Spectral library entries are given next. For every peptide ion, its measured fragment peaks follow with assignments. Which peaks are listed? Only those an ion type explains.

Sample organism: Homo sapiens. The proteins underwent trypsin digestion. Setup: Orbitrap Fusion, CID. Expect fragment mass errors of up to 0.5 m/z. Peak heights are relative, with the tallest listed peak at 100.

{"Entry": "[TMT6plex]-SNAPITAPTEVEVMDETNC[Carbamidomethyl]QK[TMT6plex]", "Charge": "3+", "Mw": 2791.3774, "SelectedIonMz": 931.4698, "mz_values": [1209.1, 1144.6, 1124.1, 1123.1, 1008.3, 885.4, 884.3, 880.3, 879.2, 835.4, 813.2, 778.3, 770.2, 712.3, 664.3, 504.2, 376.3, 359.2], "intensity_values": [33, 18, 15, 18, 31, 40, 100, 12, 74, 11, 20, 33, 43, 24, 21, 13, 30, 11], "label": ["b20^2+", "b19^2+", "y7 13C", "y7", "y6", "b7 13C", "b7", "y5 13C", "y5", "b14^2+", "b6", "y4", "b13^2+", "b5", "y3", "y2", "y1", "y1-NH3"]}
Match confidence: firm, 99%

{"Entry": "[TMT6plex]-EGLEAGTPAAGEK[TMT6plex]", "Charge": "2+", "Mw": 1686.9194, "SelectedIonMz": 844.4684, "mz_values": [1330.7, 1329.5, 1312.4, 1126.3, 1031.3, 1030.3, 959.3, 902.4, 887.3, 869.2, 835.4, 801.4, 786.5, 729.3, 658.3, 633.2, 562.3, 529.3, 416.3, 376.3, 359.3], "intensity_values": [9, 14, 16, 11, 9, 36, 29, 10, 41, 11, 30, 100, 28, 27, 43, 13, 18, 21, 9, 18, 9], "label": ["y12 13C", "y12", "b12", "b10", "y9 13C", "y9", "y8", "y7", "b7", "b7-H2O", "parent-H2O^2+", "y6", "b6", "b5", "b4", "y4", "y3", "b3", "b2", "y1", "b1"]}
Match confidence: firm, 99%